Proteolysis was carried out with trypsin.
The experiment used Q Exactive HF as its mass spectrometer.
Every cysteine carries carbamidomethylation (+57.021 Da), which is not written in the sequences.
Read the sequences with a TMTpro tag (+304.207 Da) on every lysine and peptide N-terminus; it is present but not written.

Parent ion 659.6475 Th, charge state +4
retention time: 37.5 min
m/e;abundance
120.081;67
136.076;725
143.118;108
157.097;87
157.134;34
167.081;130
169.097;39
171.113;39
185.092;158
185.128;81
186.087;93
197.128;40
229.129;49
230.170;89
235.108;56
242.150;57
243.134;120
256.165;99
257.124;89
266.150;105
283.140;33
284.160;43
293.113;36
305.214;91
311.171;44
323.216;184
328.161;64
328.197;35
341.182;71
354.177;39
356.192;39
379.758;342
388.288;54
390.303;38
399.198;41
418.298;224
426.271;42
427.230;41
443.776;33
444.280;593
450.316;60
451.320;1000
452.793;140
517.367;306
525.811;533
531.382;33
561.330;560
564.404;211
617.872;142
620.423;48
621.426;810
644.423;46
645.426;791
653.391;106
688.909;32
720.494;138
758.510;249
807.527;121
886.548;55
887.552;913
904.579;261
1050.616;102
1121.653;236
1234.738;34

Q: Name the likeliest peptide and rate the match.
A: LVQIEYALAAVAGGAPSVGIK
ID confidence: 0.99

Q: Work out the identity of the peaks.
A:
| m/z | ion |
|---|---|
| 451.320 | y(1) |
| 887.552 | b(5) |
| 621.426 | y(3) |
| 645.426 | b(3) |
| 136.076 | imm(Y) |
| 444.280 | y(6)-NH3++ |
| 517.367 | b(2) |
| 904.579 | y(6) |
| 758.510 | b(4) |
| 1121.653 | b(7) |
| 418.298 | b(1) |
| 564.404 | y(2) |
| 185.092 | internal-PS |
| 452.793 | y(6)++ |
| 720.494 | y(4) |
| 167.081 | internal-PS-H2O |
| 807.527 | y(5) |
| 243.134 | internal-IE |
| 143.118 | internal-AV-CO |
| 266.150 | internal-PSV-H2O |
| 1050.616 | b(6) |
| 256.165 | internal-ALA |
| 186.087 | internal-AGG |
| 305.214 | tag ion |
| 257.124 | internal-AGGA |
| 157.097 | internal-VG |
| 185.128 | internal-AL |
| 341.182 | internal-PSVG |
| 242.150 | internal-QI |
| 235.108 | internal-YA |
| 284.160 | internal-PSV |
| 169.097 | internal-AP |
| 171.113 | internal-AV |
| 390.303 | a(1) |
| 293.113 | internal-EY |
| 157.134 | internal-AL-CO |
| 1234.738 | b(8) |
| 283.140 | internal-GGAP |

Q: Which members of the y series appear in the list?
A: y1, y2, y3, y4, y5 and y6.

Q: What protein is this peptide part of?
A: Proteasome subunit alpha type-2 (Psma2, P49722), residues 19 to 39.